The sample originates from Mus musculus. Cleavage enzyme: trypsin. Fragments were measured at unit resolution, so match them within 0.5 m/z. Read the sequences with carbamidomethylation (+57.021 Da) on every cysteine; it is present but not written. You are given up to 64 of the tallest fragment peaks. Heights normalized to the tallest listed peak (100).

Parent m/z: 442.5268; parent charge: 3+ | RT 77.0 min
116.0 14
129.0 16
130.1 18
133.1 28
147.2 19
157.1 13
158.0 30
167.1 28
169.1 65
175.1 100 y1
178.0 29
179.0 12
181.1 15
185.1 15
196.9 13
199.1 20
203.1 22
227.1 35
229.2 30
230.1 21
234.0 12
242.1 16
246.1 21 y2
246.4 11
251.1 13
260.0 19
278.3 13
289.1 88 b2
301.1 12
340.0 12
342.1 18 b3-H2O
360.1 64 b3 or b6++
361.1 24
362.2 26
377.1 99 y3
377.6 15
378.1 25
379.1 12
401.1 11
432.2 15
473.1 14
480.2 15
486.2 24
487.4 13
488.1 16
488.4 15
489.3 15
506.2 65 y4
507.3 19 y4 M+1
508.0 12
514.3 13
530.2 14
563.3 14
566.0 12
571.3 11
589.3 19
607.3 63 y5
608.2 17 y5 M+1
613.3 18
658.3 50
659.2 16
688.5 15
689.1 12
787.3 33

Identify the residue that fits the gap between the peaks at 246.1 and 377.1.
They sit 131.0 apart, and that matches methionine (M) (residue mass 131.0).

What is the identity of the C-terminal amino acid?
Arginine, written R.

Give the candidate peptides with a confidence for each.
CQALDMTEMAR [99%]

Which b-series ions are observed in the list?
b2.

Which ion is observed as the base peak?
m/z 175.1 = y1; the last residue (R), charge 1+.

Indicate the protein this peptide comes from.
Kininogen-1 (Kng1, O08677), residues 369 to 379.

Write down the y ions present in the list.
y1, y2, y3, y4 and y5.